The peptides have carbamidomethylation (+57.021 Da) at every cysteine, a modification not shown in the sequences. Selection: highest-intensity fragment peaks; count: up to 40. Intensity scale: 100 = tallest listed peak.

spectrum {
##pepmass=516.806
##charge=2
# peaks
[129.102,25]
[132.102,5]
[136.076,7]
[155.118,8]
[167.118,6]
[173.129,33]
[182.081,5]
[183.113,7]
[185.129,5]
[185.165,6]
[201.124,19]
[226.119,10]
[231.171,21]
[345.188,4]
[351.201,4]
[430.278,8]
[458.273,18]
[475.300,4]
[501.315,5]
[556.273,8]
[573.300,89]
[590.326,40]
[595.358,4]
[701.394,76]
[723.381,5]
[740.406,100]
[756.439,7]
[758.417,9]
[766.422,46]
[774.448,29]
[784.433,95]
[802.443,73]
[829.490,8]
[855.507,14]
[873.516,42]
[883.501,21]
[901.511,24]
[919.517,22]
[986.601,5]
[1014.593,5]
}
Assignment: RTSLDKTVL (confidence 0.99)
Molecular formula: C44H81N13O15; Matched intensity: 62%; Source protein: AFG3-like protein spg-7 (spg-7, Q9N3T5); Measured neutral mass: 1031.597 Da; Order not fixed by the main ion series: R1-S3
What each peak is: 132.10 (y1), 231.17 (y2), 345.19 (b3), 458.27 (b4), 573.30 (b5), 701.39 (b6), 351.20 (b6++), 802.44 (b7), 901.51 (b8), 556.27 (b5-NH3), 784.43 (b7-H2O), 883.50 (b8-H2O), 430.28 (a4), 774.45 (a7), 873.52 (a8), 173.13 (internal SL-CO), 183.11 (internal SL-H2O), 201.12 (internal SL)

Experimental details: Sample organism: Caenorhabditis elegans. Sample conditions: strain: syp-4::ha(ie29); gfp::cosa-1(meIs8); genotype: HA-tagged SYP-4, GFP-tagged COSA-1; material: meiotic nuclei from germline; time: young adult (48 hours after L1); medium: peptone-enriched nematode growth medium with E. coli OP50; treatment: bait: anti-HA antibody (SYP-4::HA); extract: anti-HA immunoprecipitation, in-gel digestion. Digestion: chymotrypsin.